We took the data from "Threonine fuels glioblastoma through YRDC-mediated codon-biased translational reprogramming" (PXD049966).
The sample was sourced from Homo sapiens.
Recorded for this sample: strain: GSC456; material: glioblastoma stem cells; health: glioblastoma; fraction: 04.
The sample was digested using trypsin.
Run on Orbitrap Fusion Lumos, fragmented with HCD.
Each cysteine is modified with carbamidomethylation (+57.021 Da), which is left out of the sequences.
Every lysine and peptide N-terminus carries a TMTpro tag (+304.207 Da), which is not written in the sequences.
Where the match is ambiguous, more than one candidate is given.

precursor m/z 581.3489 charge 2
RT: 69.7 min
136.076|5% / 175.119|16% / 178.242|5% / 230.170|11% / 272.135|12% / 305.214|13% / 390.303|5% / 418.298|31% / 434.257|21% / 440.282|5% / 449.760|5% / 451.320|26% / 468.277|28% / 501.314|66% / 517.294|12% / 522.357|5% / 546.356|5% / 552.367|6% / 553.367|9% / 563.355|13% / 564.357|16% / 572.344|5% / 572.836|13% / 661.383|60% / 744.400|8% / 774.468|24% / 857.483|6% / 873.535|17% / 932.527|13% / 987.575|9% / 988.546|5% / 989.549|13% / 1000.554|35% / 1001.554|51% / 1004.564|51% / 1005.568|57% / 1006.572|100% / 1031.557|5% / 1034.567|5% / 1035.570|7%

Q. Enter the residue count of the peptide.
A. Number of residues: 7.

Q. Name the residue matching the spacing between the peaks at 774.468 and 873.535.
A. The distance between the peaks is 99.067, which fits the residue mass of valine (V), 99.068.

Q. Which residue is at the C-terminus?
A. R, that is, arginine.

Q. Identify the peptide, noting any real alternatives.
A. LQDLVNR (99%)

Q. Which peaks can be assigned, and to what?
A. 501.31 y4, 661.38 b3, 418.30 b1, 774.47 b4, 873.54 b5, 175.12 y1, 572.84 p-NH3 2+, 305.21 intact tag, 272.14 y2-NH3, 987.58 b6, 744.40 y6, 390.30 a1, 546.36 b2, 572.34 p-H2O 2+

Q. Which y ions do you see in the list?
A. y1, y4 and y6.

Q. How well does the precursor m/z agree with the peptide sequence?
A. Against the calculated m/z of 581.3492, the error is -0.5 ppm.

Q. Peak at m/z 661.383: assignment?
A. The m/z 661.383 peak is b3, meaning the first 3 residues (LQD), charge 1+.

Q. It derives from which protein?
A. Retinoblastoma-binding protein 5 (RBBP5, Q15291), residues 245 to 251.